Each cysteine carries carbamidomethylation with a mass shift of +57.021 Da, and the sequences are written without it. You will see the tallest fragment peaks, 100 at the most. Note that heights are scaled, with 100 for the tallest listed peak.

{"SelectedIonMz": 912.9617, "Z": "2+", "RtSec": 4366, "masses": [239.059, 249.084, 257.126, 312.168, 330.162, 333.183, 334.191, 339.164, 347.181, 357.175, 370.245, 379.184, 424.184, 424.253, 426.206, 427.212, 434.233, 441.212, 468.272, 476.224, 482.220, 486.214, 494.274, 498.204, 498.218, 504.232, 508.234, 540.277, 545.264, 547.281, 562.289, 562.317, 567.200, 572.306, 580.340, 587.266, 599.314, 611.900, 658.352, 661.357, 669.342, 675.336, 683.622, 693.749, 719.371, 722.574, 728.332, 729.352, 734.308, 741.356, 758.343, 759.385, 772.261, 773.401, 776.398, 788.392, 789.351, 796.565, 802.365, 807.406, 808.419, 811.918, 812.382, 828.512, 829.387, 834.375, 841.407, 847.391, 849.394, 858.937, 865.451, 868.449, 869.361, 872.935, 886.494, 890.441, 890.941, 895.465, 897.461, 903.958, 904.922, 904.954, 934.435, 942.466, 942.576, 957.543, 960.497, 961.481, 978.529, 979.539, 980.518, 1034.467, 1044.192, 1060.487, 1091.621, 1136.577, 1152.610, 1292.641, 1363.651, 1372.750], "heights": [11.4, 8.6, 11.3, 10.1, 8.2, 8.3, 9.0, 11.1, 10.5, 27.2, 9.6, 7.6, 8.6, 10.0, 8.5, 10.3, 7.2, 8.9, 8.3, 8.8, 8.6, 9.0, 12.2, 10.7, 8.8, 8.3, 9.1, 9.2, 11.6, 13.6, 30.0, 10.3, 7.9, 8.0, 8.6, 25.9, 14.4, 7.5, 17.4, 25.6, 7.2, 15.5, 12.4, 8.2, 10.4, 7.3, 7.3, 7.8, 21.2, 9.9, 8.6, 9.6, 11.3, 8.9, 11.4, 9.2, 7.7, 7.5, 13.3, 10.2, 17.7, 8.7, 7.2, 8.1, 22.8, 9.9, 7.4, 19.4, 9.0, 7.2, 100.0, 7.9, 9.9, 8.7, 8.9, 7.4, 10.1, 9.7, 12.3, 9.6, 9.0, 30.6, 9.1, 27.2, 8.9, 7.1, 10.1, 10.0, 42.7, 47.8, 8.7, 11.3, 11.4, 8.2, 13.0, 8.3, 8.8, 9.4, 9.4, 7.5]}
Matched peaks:
y2	333.183
b4-18	357.175
y3	434.233
b5	476.224
y4-17	545.264
y4	562.289
b6-18	587.266
y5	661.357
b7	734.308
y13^2	776.398
y6	808.419
y14^2	811.918
b8-18	829.387
b8	847.391
y7	865.451
prec-18^2	903.958
b9-18	942.466
b9	960.497
y8	978.529
y8 M+1	979.539
y9	1091.621
Ranked matches:
1. TTATTEELLGFVQTWK [99%]
Mods: none
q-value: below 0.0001
Residues whose order the peaks leave open: W15-K16

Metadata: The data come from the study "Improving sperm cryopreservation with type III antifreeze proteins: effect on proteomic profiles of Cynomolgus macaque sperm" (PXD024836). The proteins were cleaved with trypsin. Mass spectrometer used: timsTOF Pro.